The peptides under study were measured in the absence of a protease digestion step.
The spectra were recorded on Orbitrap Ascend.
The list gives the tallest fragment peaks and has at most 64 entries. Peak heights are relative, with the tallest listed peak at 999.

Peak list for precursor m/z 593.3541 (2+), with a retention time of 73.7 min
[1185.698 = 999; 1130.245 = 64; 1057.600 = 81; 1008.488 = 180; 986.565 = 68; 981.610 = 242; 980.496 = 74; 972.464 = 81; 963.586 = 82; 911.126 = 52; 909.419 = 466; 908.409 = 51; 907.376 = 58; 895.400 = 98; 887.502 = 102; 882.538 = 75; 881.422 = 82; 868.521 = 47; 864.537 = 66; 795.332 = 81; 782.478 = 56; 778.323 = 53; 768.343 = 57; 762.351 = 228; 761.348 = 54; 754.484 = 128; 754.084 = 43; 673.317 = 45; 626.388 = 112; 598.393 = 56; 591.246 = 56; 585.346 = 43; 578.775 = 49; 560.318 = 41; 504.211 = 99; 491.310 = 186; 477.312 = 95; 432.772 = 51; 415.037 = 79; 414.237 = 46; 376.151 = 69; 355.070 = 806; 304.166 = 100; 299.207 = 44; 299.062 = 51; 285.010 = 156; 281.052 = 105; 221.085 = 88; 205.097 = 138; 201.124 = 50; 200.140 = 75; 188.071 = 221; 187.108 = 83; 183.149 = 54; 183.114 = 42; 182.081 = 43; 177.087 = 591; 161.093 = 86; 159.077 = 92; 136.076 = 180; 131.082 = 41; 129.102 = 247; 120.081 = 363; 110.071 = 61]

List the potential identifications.
KAVDIVKQVW
Confidence in the match: 0.99

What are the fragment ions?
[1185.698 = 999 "parent"; 1130.245 = 64 "unknown"; 1057.600 = 81 "y9"; 1008.488 = 180 "unknown"; 986.565 = 68 "y8"; 981.610 = 242 "b9"; 980.496 = 74 "unknown"; 972.464 = 81 "unknown"; 963.586 = 82 "b9-H2O"; 911.126 = 52 "unknown"; 909.419 = 466 "unknown"; 908.409 = 51 "unknown"; 907.376 = 58 "unknown"; 895.400 = 98 "unknown"; 887.502 = 102 "y7"; 882.538 = 75 "b8"; 881.422 = 82 "unknown"; 868.521 = 47 "unknown"; 864.537 = 66 "b8-H2O"; 795.332 = 81 "unknown"; 782.478 = 56 "unknown"; 778.323 = 53 "unknown"; 768.343 = 57 "unknown"; 762.351 = 228 "unknown"; 761.348 = 54 "unknown"; 754.484 = 128 "b7"; 754.084 = 43 "unknown"; 673.317 = 45 "unknown"; 626.388 = 112 "b6"; 598.393 = 56 "a6"; 591.246 = 56 "unknown"; 585.346 = 43 "unknown"; 578.775 = 49 "unknown"; 560.318 = 41 "y4"; 504.211 = 99 "unknown"; 491.310 = 186 "b9 2+"; 477.312 = 95 "unknown"; 432.772 = 51 "b8-H2O 2+"; 415.037 = 79 "unknown"; 414.237 = 46 "b4"; 376.151 = 69 "unknown"; 355.070 = 806 "unknown"; 304.166 = 100 "y2"; 299.207 = 44 "b3"; 299.062 = 51 "unknown"; 285.010 = 156 "unknown"; 281.052 = 105 "unknown"; 221.085 = 88 "unknown"; 205.097 = 138 "y1"; 201.124 = 50 "unknown"; 200.140 = 75 "b2"; 188.071 = 221 "unknown"; 187.108 = 83 "unknown"; 183.149 = 54 "unknown"; 183.114 = 42 "b2-NH3"; 182.081 = 43 "unknown"; 177.087 = 591 "unknown"; 161.093 = 86 "unknown"; 159.077 = 92 "unknown"; 136.076 = 180 "unknown"; 131.082 = 41 "unknown"; 129.102 = 247 "unknown"; 120.081 = 363 "unknown"; 110.071 = 61 "unknown"]

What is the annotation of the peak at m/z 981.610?
m/z: 981.610 | Ion: b9 | Description: the first 9 residues (KAVDIVKQV), charge 1+

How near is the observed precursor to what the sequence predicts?
The calculated m/z equals 593.3531; accordingly, the error equals +1.6 ppm.

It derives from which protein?
Protein mono-ADP-ribosyltransferase PARP14 (PARP14, Q460N5), residues 726 to 735.